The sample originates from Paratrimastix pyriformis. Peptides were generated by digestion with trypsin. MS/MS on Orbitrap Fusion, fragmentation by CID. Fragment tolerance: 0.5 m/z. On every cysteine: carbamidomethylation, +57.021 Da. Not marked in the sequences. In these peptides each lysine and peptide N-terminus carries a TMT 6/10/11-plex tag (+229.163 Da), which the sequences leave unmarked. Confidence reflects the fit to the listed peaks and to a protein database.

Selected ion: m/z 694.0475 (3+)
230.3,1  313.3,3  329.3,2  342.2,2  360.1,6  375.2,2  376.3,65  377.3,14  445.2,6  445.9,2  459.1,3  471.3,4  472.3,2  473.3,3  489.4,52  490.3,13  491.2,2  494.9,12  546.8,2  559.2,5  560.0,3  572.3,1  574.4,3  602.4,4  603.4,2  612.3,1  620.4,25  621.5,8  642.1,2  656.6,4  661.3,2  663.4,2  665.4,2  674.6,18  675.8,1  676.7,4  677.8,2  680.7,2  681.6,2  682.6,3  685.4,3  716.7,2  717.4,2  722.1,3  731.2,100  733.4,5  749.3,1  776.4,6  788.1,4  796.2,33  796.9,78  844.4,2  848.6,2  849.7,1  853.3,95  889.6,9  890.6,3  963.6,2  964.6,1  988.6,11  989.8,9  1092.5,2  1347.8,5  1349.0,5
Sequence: VSSASDLVEDDLMLK
ID confidence: firm, 99%
Theoretical neutral mass: 2079.1175 Da
Precursor mass error: +1.5 ppm
Intensity explained: 83%
Bond coverage: 12 of 14
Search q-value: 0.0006
Protein: Actin binding protein (PAPYR_10646, A0ABQ8U8B9)
Protein's organism: Paratrimastix pyriformis
Measured neutral mass: 2079.121 Da
Termini: one end was not made by the enzyme
What each peak is: 329.3 (b1) | 376.3 (y1) | 377.3 (y1 M+1) | 445.2 (b7^2) | 471.3 (y2-18) | 472.3 (y2-18 M+1) | 489.4 (y2) | 490.3 (y2 M+1) | 494.9 (b8^2) | 559.2 (b9^2) | 574.4 (b4) | 602.4 (y3-18) | 603.4 (y3-18 M+1) | 620.4 (y3) | 621.5 (y3 M+1) | 661.3 (b5) | 674.6 (b11^2) | 722.1 (b12-18^2) | 731.2 (b12^2) | 733.4 (y4) | 776.4 (b6) | 796.9 (b13^2) | 848.6 (y5) | 849.7 (y5 M+1) | 853.3 (b14^2) | 889.6 (b7) | 890.6 (b7 M+1) | 988.6 (b8) | 1092.5 (y7) | 1347.8 (b11) | 1349.0 (b11 M+1)